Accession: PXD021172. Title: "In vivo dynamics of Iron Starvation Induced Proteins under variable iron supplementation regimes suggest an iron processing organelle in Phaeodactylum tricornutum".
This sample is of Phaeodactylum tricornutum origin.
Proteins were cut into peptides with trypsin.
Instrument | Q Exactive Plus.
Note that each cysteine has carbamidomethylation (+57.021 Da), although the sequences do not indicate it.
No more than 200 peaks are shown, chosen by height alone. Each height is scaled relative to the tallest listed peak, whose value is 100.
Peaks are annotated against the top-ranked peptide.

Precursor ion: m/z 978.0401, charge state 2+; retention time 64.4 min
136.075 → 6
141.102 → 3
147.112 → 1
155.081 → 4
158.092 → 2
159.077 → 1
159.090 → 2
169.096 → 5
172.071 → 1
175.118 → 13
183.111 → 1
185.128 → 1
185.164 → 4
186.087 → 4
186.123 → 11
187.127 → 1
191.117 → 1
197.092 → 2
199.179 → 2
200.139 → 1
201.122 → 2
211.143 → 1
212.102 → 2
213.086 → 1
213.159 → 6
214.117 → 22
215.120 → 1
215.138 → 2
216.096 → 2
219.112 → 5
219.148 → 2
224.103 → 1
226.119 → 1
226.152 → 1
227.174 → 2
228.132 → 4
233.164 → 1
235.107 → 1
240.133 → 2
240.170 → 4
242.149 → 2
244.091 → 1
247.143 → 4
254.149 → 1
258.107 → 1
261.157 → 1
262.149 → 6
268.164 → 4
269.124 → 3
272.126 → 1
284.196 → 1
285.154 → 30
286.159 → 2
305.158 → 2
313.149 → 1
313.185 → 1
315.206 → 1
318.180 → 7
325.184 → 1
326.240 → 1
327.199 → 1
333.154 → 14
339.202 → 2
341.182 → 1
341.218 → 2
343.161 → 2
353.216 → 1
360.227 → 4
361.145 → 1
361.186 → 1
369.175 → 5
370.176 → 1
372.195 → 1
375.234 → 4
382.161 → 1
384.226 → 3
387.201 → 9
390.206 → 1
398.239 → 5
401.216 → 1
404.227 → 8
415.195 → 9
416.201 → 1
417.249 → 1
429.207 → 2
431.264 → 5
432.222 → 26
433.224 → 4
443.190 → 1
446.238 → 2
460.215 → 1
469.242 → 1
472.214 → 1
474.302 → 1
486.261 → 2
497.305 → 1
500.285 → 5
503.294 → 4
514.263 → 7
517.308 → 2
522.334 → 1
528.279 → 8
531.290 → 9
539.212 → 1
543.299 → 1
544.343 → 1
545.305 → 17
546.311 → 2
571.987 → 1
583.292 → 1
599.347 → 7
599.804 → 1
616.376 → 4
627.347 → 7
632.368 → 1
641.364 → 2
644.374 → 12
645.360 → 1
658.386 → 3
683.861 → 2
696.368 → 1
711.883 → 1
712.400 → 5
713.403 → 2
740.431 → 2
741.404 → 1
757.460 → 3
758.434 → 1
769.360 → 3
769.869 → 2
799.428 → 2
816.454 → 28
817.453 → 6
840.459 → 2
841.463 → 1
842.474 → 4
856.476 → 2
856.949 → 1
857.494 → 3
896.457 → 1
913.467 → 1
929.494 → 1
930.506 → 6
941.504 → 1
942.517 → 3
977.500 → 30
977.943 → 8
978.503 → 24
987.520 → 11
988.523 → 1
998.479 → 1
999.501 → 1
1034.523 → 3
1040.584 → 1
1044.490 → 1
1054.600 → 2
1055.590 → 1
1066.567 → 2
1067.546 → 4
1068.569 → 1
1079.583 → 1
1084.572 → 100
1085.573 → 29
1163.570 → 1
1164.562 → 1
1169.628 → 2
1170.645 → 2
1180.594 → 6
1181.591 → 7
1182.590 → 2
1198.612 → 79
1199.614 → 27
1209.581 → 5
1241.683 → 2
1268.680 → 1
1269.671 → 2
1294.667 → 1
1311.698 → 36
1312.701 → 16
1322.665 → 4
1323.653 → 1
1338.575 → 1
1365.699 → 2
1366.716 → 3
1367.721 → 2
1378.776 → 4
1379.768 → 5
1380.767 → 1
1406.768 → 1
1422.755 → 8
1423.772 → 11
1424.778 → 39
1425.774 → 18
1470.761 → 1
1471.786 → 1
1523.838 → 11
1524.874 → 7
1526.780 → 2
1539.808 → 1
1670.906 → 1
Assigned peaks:
mz,ion
175.118,y1
262.149,y2
375.234,y3
474.302,y4
632.368,y6
816.454,y8
987.520,y10
1084.572,y11
1198.612,y12
599.804,y12++
1311.698,y13
1424.778,y14
1523.838,y15
1670.906,y16
214.117,b2
285.154,b3
432.222,b4
531.290,b5
644.374,b6
757.460,b7
158.092,y1-NH3
799.428,y8-NH3
913.467,y9-NH3
1066.567,y11-H2O
1067.546,y11-NH3
1180.594,y12-H2O
1181.591,y12-NH3
1294.667,y13-NH3
1406.768,y14-H2O
197.092,b2-NH3
415.195,b4-NH3
514.263,b5-NH3
627.347,b6-NH3
740.431,b7-NH3
186.123,a2
404.227,a4
503.294,a5
616.376,a6
155.081,PG internal
159.077,GT internal
172.071,GN internal
183.111,TV-H2O internal
185.164,VL-CO internal
186.087,NA internal
191.117,AF-CO internal
199.179,LI-CO internal
200.139,IN-CO internal
201.122,TV internal
212.102,NP internal
213.159,VL internal
219.112,AF internal
219.148,FV-CO internal
227.174,LI internal
228.132,IN internal
247.143,FV internal
269.124,NPG internal
318.180,AFV internal
325.184,INP internal
326.240,VLI internal
333.154,NAF internal
341.218,LIN internal
343.161,PSGT internal
360.227,FVL internal
431.264,AFVL internal
187.127,a2 M+1
215.120,b2 M+1
286.159,b3 M+1
416.201,b4-NH3 M+1
433.224,b4 M+1
817.453,y8 M+1
988.523,y10 M+1
1085.573,y11 M+1
1182.590,y12-NH3 M+1
1199.614,y12 M+1
1312.701,y13 M+1
1425.774,y14 M+1
Peptide call: VNAFVLINPGNPSGTVLSR, 99%
Modified residues: none; Molecular formula: C87H143N25O26; Share of listed intensity explained: 68%; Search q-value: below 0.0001; From protein: Aminotransferase class I/classII large domain-containing protein (PHATRDRAFT_34010, B7FUH0); Species: Phaeodactylum tricornutum; Residues whose order the peaks leave open: V1-N2, G10-N11, P12-S13, G14-T15